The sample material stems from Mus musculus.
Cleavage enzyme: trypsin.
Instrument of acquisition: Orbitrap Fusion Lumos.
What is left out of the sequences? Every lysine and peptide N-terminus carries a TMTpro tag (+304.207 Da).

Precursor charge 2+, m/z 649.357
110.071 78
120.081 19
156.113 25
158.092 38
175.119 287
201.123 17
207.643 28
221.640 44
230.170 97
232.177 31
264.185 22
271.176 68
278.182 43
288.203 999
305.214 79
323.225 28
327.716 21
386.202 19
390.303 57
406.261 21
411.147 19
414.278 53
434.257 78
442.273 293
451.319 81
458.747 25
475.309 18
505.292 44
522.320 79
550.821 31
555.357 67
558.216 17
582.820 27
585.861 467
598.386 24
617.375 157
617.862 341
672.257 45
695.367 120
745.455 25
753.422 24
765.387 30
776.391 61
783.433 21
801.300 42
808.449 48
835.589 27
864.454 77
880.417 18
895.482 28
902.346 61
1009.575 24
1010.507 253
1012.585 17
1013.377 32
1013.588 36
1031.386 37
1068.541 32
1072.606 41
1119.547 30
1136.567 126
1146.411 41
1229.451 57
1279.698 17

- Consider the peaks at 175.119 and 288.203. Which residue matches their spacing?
  They sit 113.084 apart, and that matches leucine or isoleucine (L/I) (residue mass 113.084).

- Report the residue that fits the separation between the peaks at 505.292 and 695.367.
  Gap 190.075: tryptophan (W) with oxidation to kynurenine, residue mass 190.074.

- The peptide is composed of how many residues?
  8 amino acid residues.

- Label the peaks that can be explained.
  {"175.119": "y1 +R", "288.203": "y2 +I", "864.454": "y7", "434.257": "b1 +E", "505.292": "b2 +A", "695.367": "b3 +W[+3.9949]", "808.449": "b4 +I", "895.482": "b5 +S", "1010.507": "b6 +D", "158.092": "y1-NH3", "271.176": "y2-NH3", "386.202": "y3-NH3", "776.391": "y6-NH3", "406.261": "a1", "201.123": "internal-IS", "305.214": "whole tag"}

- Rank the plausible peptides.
  EAW[+3.9949]ISDIR
Confidence in the match: 0.90

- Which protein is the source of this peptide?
  Coronin-7 (Coro7, Q9D2V7), residues 20 to 27; number of other genes with the same peptide: 1.

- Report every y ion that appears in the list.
  y1, y2 and y7.

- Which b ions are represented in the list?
  b1, b2, b3, b4, b5 and b6.